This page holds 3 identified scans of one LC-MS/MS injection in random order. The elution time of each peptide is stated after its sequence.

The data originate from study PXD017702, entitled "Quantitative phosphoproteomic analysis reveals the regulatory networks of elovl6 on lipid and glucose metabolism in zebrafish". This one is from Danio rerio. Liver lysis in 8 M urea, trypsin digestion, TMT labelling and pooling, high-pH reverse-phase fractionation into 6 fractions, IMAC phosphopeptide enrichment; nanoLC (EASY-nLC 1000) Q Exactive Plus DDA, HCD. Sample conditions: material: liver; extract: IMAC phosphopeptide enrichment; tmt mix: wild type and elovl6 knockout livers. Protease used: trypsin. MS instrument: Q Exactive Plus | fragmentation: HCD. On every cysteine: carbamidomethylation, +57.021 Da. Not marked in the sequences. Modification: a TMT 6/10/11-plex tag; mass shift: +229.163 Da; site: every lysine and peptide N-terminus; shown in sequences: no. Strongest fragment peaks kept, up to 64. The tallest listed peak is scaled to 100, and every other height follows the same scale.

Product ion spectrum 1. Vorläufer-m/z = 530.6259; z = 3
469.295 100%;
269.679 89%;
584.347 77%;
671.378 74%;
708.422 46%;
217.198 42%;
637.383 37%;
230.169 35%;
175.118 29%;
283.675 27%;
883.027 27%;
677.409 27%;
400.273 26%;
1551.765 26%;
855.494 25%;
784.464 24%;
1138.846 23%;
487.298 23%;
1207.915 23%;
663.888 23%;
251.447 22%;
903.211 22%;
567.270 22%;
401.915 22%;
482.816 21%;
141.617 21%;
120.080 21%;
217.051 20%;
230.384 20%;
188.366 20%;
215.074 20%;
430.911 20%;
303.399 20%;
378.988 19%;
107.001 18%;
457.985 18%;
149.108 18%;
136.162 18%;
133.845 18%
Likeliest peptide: GLS[+79.9663]PAALSPALQR [99%]
Ion assignments: [(175.118, "y1+"), (487.298, "y4+"), (584.347, "y5+"), (671.378, "y6+"), (784.464, "y7+"), (855.494, "y8+"), (400.273, "b2+"), (567.270, "b3+"), (469.295, "b3-H3PO4+"), (637.383, "b5-H3PO4+"), (708.422, "b6-H3PO4+"), (230.169, "intact tag")]
Eluted at 41.2 min

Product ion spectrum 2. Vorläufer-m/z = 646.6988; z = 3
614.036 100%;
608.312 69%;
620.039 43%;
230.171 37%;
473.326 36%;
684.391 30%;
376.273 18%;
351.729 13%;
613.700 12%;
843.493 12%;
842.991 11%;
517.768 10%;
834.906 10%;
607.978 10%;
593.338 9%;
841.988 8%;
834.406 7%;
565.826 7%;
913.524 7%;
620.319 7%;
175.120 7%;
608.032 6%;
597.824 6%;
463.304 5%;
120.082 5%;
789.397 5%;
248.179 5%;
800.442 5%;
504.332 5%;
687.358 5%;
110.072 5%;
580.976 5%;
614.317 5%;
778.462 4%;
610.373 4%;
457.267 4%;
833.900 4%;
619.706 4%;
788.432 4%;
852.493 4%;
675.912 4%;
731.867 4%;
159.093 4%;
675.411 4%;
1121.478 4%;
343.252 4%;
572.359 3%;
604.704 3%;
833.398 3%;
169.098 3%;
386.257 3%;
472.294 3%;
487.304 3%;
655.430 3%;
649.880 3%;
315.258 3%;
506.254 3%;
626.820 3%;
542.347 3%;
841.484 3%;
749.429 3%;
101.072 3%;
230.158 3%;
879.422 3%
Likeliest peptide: IETQSIQRLS[+79.9663]PK [99%]
Ion assignments: [(376.273, "y1+"), (473.326, "y2+"), (343.252, "b1+"), (472.294, "b2+"), (788.432, "b5+"), (593.338, "b8++"), (649.880, "b9++"), (542.347, "y3-H3PO4+"), (655.430, "y4-H3PO4+"), (749.429, "y11-H3PO4++"), (684.391, "b10-H3PO4++"), (315.258, "a1+"), (614.036, "prec-H3PO4+++"), (230.171, "intact tag")]
Eluted at 31.8 min

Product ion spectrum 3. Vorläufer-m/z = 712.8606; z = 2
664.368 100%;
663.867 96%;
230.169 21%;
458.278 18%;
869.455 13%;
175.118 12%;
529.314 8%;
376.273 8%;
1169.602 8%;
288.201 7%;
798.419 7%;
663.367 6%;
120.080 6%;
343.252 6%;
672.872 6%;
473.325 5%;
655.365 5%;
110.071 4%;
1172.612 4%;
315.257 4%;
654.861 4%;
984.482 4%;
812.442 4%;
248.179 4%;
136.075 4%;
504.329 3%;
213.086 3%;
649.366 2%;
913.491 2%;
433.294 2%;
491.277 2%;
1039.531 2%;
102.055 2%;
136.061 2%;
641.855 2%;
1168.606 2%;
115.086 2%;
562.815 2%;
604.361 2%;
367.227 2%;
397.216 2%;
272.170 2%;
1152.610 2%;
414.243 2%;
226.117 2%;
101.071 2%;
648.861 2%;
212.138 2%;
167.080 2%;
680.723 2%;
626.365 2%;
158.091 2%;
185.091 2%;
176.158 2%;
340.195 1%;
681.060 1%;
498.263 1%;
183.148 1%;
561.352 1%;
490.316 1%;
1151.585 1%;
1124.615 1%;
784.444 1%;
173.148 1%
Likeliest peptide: LDAPWTGS[+79.9663]LR [98%]
Ion assignments: [(175.118, "y1+"), (288.201, "y2+"), (343.252, "b1+"), (458.278, "b2+"), (529.314, "b3+"), (626.365, "b4+"), (812.442, "b5+"), (913.491, "b6+"), (158.091, "y1-NH3+"), (414.243, "y4-H3PO4+"), (798.419, "y7-H3PO4+"), (869.455, "y8-H3PO4+"), (984.482, "y9-H3PO4+"), (1039.531, "b8-H3PO4+"), (1152.610, "b9-H3PO4+"), (315.257, "a1+"), (784.444, "a5+"), (663.867, "prec-H3PO4++"), (230.169, "intact tag"), (664.368, "prec-H3PO4++ isotope")]
Eluted at 42.9 min